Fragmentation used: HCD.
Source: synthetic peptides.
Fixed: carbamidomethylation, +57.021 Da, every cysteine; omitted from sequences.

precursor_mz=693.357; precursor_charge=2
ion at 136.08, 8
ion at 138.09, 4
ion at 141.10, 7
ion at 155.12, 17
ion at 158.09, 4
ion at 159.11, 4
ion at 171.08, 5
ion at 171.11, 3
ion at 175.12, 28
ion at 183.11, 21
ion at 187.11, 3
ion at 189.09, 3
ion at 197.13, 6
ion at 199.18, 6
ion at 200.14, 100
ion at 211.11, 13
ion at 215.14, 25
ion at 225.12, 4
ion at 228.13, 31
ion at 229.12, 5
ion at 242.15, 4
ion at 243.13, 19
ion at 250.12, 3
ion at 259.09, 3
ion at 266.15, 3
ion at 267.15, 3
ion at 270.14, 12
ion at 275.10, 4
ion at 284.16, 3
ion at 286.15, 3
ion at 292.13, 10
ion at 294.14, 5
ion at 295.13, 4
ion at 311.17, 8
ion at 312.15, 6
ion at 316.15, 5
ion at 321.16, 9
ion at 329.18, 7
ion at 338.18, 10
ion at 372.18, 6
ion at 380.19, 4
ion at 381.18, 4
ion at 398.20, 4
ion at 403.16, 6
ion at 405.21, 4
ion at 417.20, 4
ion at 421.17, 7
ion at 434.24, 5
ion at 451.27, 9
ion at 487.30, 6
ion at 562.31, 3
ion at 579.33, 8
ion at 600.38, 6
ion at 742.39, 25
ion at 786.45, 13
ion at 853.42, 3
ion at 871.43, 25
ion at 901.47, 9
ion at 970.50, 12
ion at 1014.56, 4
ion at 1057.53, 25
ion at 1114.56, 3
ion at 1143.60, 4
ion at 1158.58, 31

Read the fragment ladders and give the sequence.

The neutral mass is 1384.699 Da for the 2+ precursor at m/z 693.357.

From the C-terminus, the y series, with water plus one proton (19.018) as its origin:
y1 175.12: +156.10 = R
y2 338.18: +163.06 = Y
y3 451.27: +113.09 = L/I
y4 579.33: +128.06 = Q
y5 742.39: +163.06 = Y
y6 871.43: +129.04 = E
y7 970.50: +99.07 = V
y8 1057.53: +87.03 = S
y9 1158.58: +101.05 = T
Delta (MH+ - last y): 227.13 = a gap consistent with A + R, or L/I + N, or Q + V

The b ions, taken from the N-terminus, build up from a proton (1.007):
b2 228.13: +227.12 = a gap consistent with A + R, or L/I + N, or Q + V
b3 329.18: +101.05 = T

Combined: (227.12 Da)TSVEYQLYR. These steps give only the mass of each gap. Each L may be isoleucine.

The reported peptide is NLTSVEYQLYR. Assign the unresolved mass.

227.12: NL, 227.127 by calculation
Total: 1384.699 Da calculated, 1384.699 Da from the precursor.

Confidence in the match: near certain
Assigned peaks: [(200.14, "a2"), (1158.58, "y9"), (228.13, "b2"), (175.12, "y1"), (742.39, "y5"), (1057.53, "y8"), (215.14, "int. LT"), (871.43, "y6"), (211.11, "b2-NH3"), (970.50, "y7"), (292.13, "int. YQ"), (338.18, "y2"), (451.27, "y3"), (321.16, "y2-NH3"), (136.08, "imm Y"), (311.17, "b3-H2O"), (579.33, "y4"), (421.17, "int. EYQ"), (329.18, "b3"), (403.16, "int. EYQ-H2O"), (197.13, "int. LT-H2O"), (312.15, "b3-NH3"), (316.15, "int. SVE"), (434.24, "y3-NH3"), (229.12, "int. VE"), (171.08, "int. TS-H2O"), (159.11, "int. SV-CO"), (158.09, "y1-NH3"), (405.21, "int. YQL"), (417.20, "int. TSVE"), (242.15, "int. QL"), (398.20, "b4-H2O"), (187.11, "int. SV"), (189.09, "int. TS"), (853.42, "y6-H2O")]
Further peaks fit a co-eluting peptide: LEELDGELALQR (2+, m/z 693.37): b2 243.13, b3 372.18, y4 487.30, y5 600.38, y7 786.45, y8 901.47, y9 1014.56, y10 1143.60